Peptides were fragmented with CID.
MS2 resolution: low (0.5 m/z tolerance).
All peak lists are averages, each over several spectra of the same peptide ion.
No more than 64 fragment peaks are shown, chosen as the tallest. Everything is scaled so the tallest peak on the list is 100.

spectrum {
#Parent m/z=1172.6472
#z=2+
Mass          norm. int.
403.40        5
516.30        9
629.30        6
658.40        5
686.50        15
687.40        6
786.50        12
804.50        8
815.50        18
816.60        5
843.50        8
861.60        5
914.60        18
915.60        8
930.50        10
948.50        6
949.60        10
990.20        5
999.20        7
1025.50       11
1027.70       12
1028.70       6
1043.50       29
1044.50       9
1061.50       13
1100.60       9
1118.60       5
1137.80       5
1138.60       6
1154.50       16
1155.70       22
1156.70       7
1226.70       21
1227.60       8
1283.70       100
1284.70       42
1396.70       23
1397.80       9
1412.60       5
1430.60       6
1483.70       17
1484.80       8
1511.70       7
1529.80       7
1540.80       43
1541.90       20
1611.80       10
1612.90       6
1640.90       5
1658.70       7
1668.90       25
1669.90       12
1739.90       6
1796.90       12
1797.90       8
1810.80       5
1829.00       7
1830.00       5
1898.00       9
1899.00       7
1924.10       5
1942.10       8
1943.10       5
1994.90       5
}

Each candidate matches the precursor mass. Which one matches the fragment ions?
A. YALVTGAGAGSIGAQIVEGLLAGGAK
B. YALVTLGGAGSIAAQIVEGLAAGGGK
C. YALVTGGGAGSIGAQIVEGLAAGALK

It is A, YALVTGAGAGSIGAQIVEGLLAGGAK.

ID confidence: 0.99
Fragment matches: 403.40 is y5, 516.30 is y6 +L, 629.30 is y7 +L, 686.50 is y8 +G, 815.50 is y9 +E, 914.60 is y10 +V, 1027.70 is y11 +I, 1155.70 is y12 +Q, 1226.70 is y13 +A, 1283.70 is y14 +G, 1396.70 is y15 +I, 1483.70 is y16 +S, 1540.80 is y17 +G, 1611.80 is y18 +A, 1668.90 is y19 +G, 1739.90 is y20 +A, 1796.90 is y21 +G, 1898.00 is y22 +T, 949.60 is y22^2+, 999.20 is y23^2+ +V, 804.50 is b9, 948.50 is b11 +GS, 1061.50 is b12 +I, 1118.60 is b13 +G, 1430.60 is b16 +AQI, 1529.80 is b17 +V, 1658.70 is b18 +E, 1829.00 is b20 +GL, 1942.10 is b21 +L, 1137.80 is y12-H2O, 1138.60 is y12-NH3, 990.20 is y23-H2O^2+, 658.40 is b7-H2O, 786.50 is b9-H2O, 843.50 is b10-H2O, 930.50 is b11-H2O, 1043.50 is b12-H2O, 1100.60 is b13-H2O, 1412.60 is b16-H2O, 1511.70 is b17-H2O, 1640.90 is b18-H2O, 1810.80 is b20-H2O, 1924.10 is b21-H2O, 1994.90 is b22-H2O, 687.40 is y8 13C, 816.60 is y9 13C, 915.60 is y10 13C, 1028.70 is y11 13C, 1044.50 is b12-H2O 13C, 1156.70 is y12 13C, 1227.60 is y13 13C, 1284.70 is y14 13C, 1397.80 is y15 13C, 1484.80 is y16 13C, 1541.90 is y17 13C, 1612.90 is y18 13C, 1669.90 is y19 13C, 1797.90 is y21 13C, 1830.00 is b20 13C, 1899.00 is y22 13C, 1943.10 is b21 13C